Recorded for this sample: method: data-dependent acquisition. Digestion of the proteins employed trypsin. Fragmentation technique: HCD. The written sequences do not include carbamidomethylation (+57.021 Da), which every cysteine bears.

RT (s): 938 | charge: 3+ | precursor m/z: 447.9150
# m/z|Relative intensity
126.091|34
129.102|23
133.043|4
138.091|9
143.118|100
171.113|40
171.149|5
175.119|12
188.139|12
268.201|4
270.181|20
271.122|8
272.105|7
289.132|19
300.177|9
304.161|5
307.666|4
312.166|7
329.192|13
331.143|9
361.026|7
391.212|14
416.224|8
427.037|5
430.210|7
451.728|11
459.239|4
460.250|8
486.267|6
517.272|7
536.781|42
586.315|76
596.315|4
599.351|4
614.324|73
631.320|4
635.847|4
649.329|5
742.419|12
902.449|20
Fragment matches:
175.119  y1 +R
329.192  y3 +PG
416.224  y4 +S
517.272  y5 +T
614.324  y6 +P
307.666  y6 2+
742.419  y7 +K
902.449  y8 +C
451.728  y8 2+
536.781  y9 2+ +K[Acetyl]
586.315  y10 2+ +V
391.212  y10 3+
635.847  y11 2+ +V
171.113  b2 +AV
270.181  b3 +V
312.166  y3-NH3
596.315  y6-H2O
143.118  a2
289.132  int. CK
331.143  int. K[Acetyl]C
430.210  int. VK[Acetyl]C
459.239  int. K[Acetyl]CK
126.091  imm. K(ac)-NH3
133.043  imm. C(cam)
Proposed sequence: AVVK[Acetyl]CKPTSPGR
Probability: 99%
Modified residues: acetylation on K4
Molecular formula: C57H100N18O17S
Share of listed intensity explained: 82%
Bond coverage: 10 of 11
Observed mass: 1340.723 Da